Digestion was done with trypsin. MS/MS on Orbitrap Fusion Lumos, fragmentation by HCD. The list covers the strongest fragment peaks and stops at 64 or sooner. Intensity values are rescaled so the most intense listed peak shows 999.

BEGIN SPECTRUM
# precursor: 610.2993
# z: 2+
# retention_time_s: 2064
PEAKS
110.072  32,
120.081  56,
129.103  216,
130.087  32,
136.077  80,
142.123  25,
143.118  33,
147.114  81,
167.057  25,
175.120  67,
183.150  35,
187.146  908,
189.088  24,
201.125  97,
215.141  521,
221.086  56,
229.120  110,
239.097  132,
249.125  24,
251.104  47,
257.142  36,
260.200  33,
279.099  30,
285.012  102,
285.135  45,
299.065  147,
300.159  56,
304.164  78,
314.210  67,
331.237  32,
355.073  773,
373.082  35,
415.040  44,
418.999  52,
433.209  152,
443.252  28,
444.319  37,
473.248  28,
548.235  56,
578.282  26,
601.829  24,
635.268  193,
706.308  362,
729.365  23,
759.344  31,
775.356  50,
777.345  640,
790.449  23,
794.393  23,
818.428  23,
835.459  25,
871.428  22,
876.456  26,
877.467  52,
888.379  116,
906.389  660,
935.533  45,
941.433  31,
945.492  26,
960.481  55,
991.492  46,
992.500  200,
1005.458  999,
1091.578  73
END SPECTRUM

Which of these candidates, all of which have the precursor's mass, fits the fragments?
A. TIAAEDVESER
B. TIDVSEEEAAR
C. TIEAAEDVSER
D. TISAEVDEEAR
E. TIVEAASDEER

Option E, TIVEAASDEER.

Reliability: 0.99
Peak assignments:
  175.12 y1
  187.15 a2
  201.13 internal VE-CO
  215.14 b2
  229.12 internal VE
  300.16 internal VEA
  304.16 y2
  314.21 b3
  433.21 y3
  443.25 b4
  548.24 y4
  635.27 y5
  706.31 y6
  777.35 y7
  888.38 y8-H2O
  906.39 y8
  1005.46 y9